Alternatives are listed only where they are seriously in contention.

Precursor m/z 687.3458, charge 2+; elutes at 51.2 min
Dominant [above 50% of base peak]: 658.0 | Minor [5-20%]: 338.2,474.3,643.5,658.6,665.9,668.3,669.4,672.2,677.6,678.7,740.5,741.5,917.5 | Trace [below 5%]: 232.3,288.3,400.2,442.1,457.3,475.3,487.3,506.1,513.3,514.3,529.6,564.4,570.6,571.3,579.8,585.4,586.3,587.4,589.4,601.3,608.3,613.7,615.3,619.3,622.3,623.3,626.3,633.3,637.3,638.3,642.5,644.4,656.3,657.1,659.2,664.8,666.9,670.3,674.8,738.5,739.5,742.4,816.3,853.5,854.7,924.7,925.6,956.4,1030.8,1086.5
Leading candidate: (carb)-TAQITHDFEIR, very weak
Fragment annotation:
288.3 → y2
564.4 → y4
615.3 → y10^2
816.3 → y6
917.5 → y7
1086.5 → b9

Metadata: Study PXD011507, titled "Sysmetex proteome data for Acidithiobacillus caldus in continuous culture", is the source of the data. Organism(s): Acidithiobacillus caldus. Sample details: strain: DSM 8584; genome: GCF_000175575.2; setting: axenic continuous culture, 38 °C; medium: Mackintosh basal salt medium with 5 mM potassium tetrathionate, pH 2.0. Cleaved with trypsin. Instrument: LTQ Orbitrap Elite; fragmentation: CID. Fragment masses are of low resolution, good to about 0.5 m/z.